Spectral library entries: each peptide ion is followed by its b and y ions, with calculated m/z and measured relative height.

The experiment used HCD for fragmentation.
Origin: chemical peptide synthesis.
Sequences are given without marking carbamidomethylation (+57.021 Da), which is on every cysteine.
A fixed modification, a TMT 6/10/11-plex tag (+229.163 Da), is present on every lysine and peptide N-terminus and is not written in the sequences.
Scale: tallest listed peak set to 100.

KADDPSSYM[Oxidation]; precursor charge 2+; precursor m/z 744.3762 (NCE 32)
picco 166.053: 11 y1
picco 329.117: 6 y2
picco 444.763: 100 b4²⁺
picco 493.290: 3 b5²⁺
picco 536.806: 12 b6²⁺
picco 580.322: 24 b7²⁺
picco 587.428: 4 b1
picco 600.233: 9 y5
picco 658.465: 1 b2
picco 661.853: 19 b8²⁺
picco 715.260: 2 y6
picco 773.492: 9 b3
picco 888.519: 31 b4
picco 1072.604: 4 b6
picco 1159.636: 4 b7
picco 1322.699: 2 b8

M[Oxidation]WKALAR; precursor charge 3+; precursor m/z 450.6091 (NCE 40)
picco 175.119: 100 y1
picco 246.156: 10 y2
picco 359.240: 7 y3
picco 377.206: 2 b1
picco 394.271: 9 y5²⁺
picco 430.277: 16 y4
picco 460.775: 8 b3²⁺
picco 487.311: 29 y6²⁺
picco 496.294: 7 b4²⁺
picco 552.836: 1 b5²⁺
picco 787.535: 4 y5

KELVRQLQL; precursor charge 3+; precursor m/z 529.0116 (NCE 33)
picco 132.102: 38 y1
picco 260.160: 21 y2
picco 294.218: 41 b1²⁺
picco 358.739: 100 b2²⁺
picco 415.281: 48 b3²⁺
picco 464.815: 59 b4²⁺
picco 542.866: 65 b5²⁺
picco 606.895: 10 b6²⁺
picco 657.404: 10 y5
picco 663.437: 31 b7²⁺
picco 716.471: 69 b2
picco 727.466: 31 b8²⁺
picco 756.473: 14 y6
picco 869.557: 21 y7
picco 998.599: 14 y8

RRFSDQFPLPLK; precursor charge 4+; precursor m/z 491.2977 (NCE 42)
picco 293.710: 13 y3²⁺
picco 297.838: 26 b5³⁺
picco 340.524: 18 b6³⁺
picco 376.276: 71 y1
picco 388.740: 2 b4²⁺
picco 389.547: 3 b7³⁺
picco 446.254: 100 b5²⁺
picco 489.360: 42 y2
picco 510.283: 70 b6²⁺
picco 583.817: 31 b7²⁺
picco 586.413: 67 y3
picco 632.343: 10 b8²⁺
picco 688.885: 4 b9²⁺
picco 699.497: 1 y4
picco 1019.558: 1 b6

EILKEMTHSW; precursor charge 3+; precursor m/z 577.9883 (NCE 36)
picco 205.097: 16 y1
picco 292.129: 16 y2
picco 359.213: 7 b1
picco 429.188: 5 y3
picco 471.823: 19 b4²⁺
picco 472.297: 10 b2
picco 536.344: 55 b5²⁺
picco 585.381: 4 b3
picco 601.865: 68 b6²⁺
picco 652.388: 100 b7²⁺
picco 687.376: 2 y9²⁺
picco 720.918: 8 b8²⁺
picco 764.434: 3 b9²⁺
picco 1071.681: 2 b5
picco 1202.722: 1 b6
picco 1303.770: 2 b7

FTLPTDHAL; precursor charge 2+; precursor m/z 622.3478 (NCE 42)
picco 132.102: 5 y1
picco 203.139: 3 y2
picco 340.198: 12 y3
picco 377.239: 45 b1
picco 455.225: 2 y4
picco 478.286: 76 b2
picco 521.282: 13 b7²⁺
picco 556.801: 1 b8²⁺
picco 591.370: 100 b3
picco 653.325: 4 y6
picco 688.423: 2 b4
picco 789.471: 9 b5
picco 904.498: 72 b6